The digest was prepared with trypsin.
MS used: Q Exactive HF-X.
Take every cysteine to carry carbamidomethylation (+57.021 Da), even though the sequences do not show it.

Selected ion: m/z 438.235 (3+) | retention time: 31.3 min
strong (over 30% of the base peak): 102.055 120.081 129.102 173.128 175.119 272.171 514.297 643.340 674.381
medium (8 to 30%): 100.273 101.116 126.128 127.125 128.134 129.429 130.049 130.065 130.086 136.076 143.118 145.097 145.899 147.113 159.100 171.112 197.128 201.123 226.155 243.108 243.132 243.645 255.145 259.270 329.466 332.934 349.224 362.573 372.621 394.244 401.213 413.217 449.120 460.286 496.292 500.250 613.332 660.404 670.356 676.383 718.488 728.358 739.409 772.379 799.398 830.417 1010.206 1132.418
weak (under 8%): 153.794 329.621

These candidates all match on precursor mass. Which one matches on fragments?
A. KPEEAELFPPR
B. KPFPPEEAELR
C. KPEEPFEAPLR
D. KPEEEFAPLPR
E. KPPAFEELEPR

E, namely KPPAFEELEPR. A count of matched b and y ions gives 3 for A, 3 for B, 3 for C, 3 for D and 10 for E.

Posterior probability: 99%
Interpreted peaks:
102.055 imm E
120.081 imm F
175.119 y1
226.155 b2
255.145 y2-NH3
272.171 y2
394.244 b4
401.213 y3
413.217 internal PPAF
496.292 y4-H2O
514.297 y4
643.340 y5
670.356 b6
772.379 y6
799.398 b7